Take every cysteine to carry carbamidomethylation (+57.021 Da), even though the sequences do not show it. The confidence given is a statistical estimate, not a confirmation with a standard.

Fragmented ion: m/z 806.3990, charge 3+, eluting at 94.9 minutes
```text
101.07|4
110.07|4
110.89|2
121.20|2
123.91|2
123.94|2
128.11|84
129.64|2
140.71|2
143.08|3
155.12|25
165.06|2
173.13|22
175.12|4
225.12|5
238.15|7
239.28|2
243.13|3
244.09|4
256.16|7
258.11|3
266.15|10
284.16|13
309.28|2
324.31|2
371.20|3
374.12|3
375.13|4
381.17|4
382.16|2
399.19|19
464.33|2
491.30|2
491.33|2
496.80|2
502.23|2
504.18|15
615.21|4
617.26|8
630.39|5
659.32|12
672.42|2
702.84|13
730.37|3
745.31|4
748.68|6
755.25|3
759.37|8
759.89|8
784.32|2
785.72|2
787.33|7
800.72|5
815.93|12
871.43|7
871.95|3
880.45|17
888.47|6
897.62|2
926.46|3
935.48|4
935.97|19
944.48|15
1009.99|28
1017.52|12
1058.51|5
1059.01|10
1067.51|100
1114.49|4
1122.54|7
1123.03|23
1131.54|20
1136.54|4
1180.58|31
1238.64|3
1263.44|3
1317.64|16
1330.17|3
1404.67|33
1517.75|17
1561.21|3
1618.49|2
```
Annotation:
175.12  y1
630.39  y5
888.47  y7
1017.52  y8
1180.58  y9
1317.64  y10
659.32  y10^2
1404.67  y11
702.84  y11^2
1517.75  y12
815.93  y13^2
880.45  y14^2
944.48  y15^2
1009.99  y16^2
1067.51  y17^2
1131.54  y18^2
284.16  b2
399.19  b3
787.33  b6
871.43  y14-H2O^2
935.48  y15-H2O^2
935.97  y15-NH3^2
1058.51  y17-H2O^2
1059.01  y17-NH3^2
1122.54  y18-H2O^2
1123.03  y18-NH3^2
266.15  b2-H2O
381.17  b3-H2O
382.16  b3-NH3
128.11  a1
256.16  a2
371.20  a3
800.72  p-NH3^3
225.12  internal EI-H2O
243.13  internal EI
244.09  internal QD
258.11  internal QE
375.13  internal QDM
502.23  internal MQEI
504.18  internal DMQE
101.07  imm. Q
110.07  imm. H
Top candidate: (ac)-LQDMQEIISHYEEELTQLR
Estimated confidence: 99%
Could also be: nothing close
Mods: acetylation on the N-terminus; Elemental formula: C104H165N27O37S; Monoisotopic mass: 2416.1580 Da; Backbone bonds with an ion: 14 of 18; Taxon: Homo sapiens; Measured neutral mass: 2416.175 Da

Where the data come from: The analysed material came from Homo sapiens. The protease used was trypsin. Ions fragmented via HCD.